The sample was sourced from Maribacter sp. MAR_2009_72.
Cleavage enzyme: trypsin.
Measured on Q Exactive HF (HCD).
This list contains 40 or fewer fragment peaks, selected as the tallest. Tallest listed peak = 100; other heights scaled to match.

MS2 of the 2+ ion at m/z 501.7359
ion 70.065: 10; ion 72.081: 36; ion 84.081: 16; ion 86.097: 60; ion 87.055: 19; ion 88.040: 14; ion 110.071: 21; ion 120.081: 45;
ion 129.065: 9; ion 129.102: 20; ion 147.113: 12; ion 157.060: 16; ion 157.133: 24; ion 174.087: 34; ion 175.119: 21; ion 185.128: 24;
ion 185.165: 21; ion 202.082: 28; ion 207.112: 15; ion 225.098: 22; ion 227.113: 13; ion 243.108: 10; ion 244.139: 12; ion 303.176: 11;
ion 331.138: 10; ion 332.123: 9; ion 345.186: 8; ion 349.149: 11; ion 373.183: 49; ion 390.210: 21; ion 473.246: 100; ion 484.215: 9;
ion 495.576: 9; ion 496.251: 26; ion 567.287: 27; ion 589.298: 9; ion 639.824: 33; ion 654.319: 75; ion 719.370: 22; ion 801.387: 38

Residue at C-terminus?
Arginine, R.

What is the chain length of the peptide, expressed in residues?
A total of 9 residues.

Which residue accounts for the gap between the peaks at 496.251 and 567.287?
Subtraction gives 71.036, which matches the residue mass of alanine (A) (71.037).

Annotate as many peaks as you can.
y1+ +R at 175.119, y4+ +SYA at 496.251, y5+ +A at 567.287, y6+ +S at 654.319, y7+ +F at 801.387, b2+ +NS at 202.082, b3+ +F at 349.149, b3-H2O+ at 331.138, b3-NH3+ at 332.123, a1+ at 87.055, a2+ at 174.087, Imm-F at 120.081

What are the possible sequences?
{"NSFSASYAR": "confident, 99%"}

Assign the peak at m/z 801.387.
m/z: 801.387 | Ion: y7+ | Description: the last 7 residues (FSASYAR), charge 1+

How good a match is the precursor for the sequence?
Error in ppm: +0.6 (calculated m/z 501.7356).